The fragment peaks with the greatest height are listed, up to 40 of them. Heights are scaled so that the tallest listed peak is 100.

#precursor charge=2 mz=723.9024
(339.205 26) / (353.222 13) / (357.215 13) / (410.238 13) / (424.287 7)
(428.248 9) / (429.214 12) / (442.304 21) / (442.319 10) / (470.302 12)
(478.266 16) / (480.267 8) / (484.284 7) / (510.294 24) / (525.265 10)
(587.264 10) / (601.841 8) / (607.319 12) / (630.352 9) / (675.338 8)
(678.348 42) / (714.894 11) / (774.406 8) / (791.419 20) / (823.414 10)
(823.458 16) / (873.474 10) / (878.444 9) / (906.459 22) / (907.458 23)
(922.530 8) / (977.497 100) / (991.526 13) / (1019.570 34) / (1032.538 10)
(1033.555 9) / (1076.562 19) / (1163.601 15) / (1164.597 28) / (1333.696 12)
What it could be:
#1 IGLSVADLAESIMK (99%)
Formula: C63H111N15O21S
Intensity explained: 54%
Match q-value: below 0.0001
Peptide ends: one end was not made by the enzyme
Stretches of unproven order: G2-L3, S11-K14
Fragment annotation: 353.222 (b4-H2O), 357.215 (internal GLSV), 442.304 (a5), 470.302 (b5), 478.266 (y4), 607.319 (y5), 678.348 (y6), 714.894 (p-H2O²⁺), 774.406 (y7-NH3), 791.419 (y7), 906.459 (y8), 907.458 (y8 isotope), 977.497 (y9), 1076.562 (y10), 1163.601 (y11), 1333.696 (y13)

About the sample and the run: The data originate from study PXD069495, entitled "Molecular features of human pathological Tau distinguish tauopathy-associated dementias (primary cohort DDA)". Material from Homo sapiens was analysed. Sample details: material: cerebral cortex; clinical group: chronic traumatic encephalopathy; extract: sarkosyl-insoluble fraction. Protein digestion was performed with trypsin. Instrument = timsTOF Pro.